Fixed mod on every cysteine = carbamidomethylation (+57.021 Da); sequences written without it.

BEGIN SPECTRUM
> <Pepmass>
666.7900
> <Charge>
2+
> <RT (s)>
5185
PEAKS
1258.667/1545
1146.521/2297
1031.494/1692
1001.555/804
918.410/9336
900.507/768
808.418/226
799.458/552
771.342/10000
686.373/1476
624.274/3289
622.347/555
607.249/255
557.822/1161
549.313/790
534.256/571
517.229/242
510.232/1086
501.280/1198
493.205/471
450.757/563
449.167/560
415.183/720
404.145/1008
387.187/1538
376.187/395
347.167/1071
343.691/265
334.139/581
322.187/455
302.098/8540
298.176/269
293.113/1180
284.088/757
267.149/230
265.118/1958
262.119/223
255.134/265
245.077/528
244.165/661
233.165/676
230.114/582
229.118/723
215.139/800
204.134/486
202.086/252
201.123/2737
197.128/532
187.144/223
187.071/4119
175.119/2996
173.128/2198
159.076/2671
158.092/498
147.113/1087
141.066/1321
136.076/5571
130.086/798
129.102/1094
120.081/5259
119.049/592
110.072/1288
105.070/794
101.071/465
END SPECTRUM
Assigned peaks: y1 175.12, y3 347.17, y4 510.23, y5 624.27, y6 771.34, y7 918.41, y8 1031.49, y9 1146.52, b2 187.07, b3 302.10, b4 415.18, y1-NH3 158.09, y4-NH3 493.21, y5-NH3 607.25, b3-H2O 284.09, a2 159.08, a4 387.19, internal-DL-CO 201.12, internal-DL 229.12, internal-ED 245.08, internal-FN 262.12, internal-DLF 376.19, Imm-F 120.08, Imm-Y 136.08
Likeliest peptide: GEDLFFNYGN(+0.98)R, probability 0.90
Modified residues: deamidation on N10 | Calculated monoisotopic mass: 1331.5782 Da | Mass error: -9.6 ppm | Explained intensity: 68% | Protein's organism: Homo sapiens

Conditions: Origin (species): Homo sapiens. Experimental condition: extract: depleted plasma, basic reversed-phase peptide fraction; fraction: 7. Protein digestion was performed with trypsin. Fragmentation used: HCD.